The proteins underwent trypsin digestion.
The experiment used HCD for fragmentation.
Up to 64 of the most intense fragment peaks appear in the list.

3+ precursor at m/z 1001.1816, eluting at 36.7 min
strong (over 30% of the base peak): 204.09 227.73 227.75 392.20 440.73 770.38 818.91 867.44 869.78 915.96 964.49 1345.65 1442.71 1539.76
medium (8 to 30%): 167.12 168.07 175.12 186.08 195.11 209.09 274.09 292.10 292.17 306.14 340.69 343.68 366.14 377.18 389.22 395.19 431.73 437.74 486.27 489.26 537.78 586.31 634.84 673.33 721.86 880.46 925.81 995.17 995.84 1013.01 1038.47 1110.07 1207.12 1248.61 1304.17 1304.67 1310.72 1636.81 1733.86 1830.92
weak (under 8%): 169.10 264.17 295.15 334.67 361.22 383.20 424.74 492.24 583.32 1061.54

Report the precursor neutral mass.
First m/z − 1.00728, then × 3: 3000.523 Da.

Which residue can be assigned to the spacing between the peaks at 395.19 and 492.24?
They sit 97.05 apart, and that matches proline (P) (residue mass 97.05).

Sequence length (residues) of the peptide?
29 residues in total.

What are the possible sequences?
EPPAPPPPPPPPPPPPPPPLPTYASC(+57.02)SPR
Conf.: 98%

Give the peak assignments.
- 867.44: y16^2+
- 770.38: y14^2+
- 818.91: y15^2+
- 1539.76: y14
- 1345.65: y12
- 964.49: y18^2+
- 915.96: y17^2+
- 1442.71: y13
- 721.86: y13^2+
- 1304.67: y25^2+ isotope
- 389.22: internal PPPP
- 673.33: y12^2+
- 1636.81: y15
- 306.14: b3-H2O
- 292.17: internal PPP
- 195.11: internal PP
- 1038.47: y9
- 1013.01: y19^2+
- 1304.17: y25^2+
- 377.18: b4-H2O
- 1733.86: y16
- 395.19: b4
- 1248.61: y11
- 167.12: internal PP-CO
- 486.27: internal PPPPP
- 880.46: b9
- 1830.92: y17
- 995.17: precursor-H2O^3+
- 1207.12: y23^2+
- 175.12: y1
- 209.09: b2-H2O
- 1110.07: y21^2+
- 925.81: y27^3+
- 1061.54: y20^2+
- 492.24: b5
- 583.32: internal PPPPPP
- 169.10: internal PA